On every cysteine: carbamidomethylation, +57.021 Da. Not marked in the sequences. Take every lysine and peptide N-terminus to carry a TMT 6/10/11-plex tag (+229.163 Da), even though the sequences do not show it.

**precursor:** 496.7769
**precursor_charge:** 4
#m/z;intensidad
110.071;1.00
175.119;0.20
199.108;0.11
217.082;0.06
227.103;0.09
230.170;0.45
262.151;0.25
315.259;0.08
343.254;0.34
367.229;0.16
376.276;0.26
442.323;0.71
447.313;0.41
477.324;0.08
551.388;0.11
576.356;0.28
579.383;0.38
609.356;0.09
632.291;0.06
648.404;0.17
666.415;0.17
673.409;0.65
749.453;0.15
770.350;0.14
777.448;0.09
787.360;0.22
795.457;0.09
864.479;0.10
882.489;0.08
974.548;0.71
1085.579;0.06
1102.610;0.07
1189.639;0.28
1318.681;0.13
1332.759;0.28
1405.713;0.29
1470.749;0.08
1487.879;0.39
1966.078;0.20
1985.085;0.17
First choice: IVHSESQPEKESR
Estimated probability: 99%
PTMs: only the fixed ones; Formula: C79[13C]8H144N22[15N]2O28; Theoretical neutral mass: 1983.0791 Da; Precursor error: -0.3 ppm; Matched intensity: 62%; Protein match: Protein Shroom2 (SHROOM2, Q13796); Residues: 1214-1226; Organism: Homo sapiens; Neutral mass: 1983.078 Da; Stretches of unproven order: P8-E11
Fragment ions:
110.071,immonium H
974.548,y6
442.323,b2
230.170,cleaved tag
579.383,b3
343.254,b1
1405.713,y10
1189.639,y8
262.151,y2
175.119,y1
666.415,b4
648.404,b4-H2O
1318.681,y9
551.388,a3
199.108,int. PE-CO
864.479,b6-H2O
777.448,b5-H2O
795.457,b5
227.103,int. PE
315.259,a1
882.489,b6
1102.610,y7
217.082,int. SE
1085.579,y7-NH3

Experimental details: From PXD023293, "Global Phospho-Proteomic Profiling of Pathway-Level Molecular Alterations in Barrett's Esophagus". Material from Homo sapiens was analysed. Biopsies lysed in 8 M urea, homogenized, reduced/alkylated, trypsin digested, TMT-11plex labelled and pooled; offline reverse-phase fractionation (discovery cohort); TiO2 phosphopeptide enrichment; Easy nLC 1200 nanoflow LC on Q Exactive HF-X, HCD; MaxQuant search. Experimental condition: material: esophageal biopsy; multiplexed: Barrett's esophagus, paired adjacent normal and non-Barrett's control biopsies. The protein sample was treated with trypsin for digestion. Note that the instrument was Q Exactive HF-X. The peak lists were processed by MaxQuant, which moves fragments of known charge to their 1+ m/z.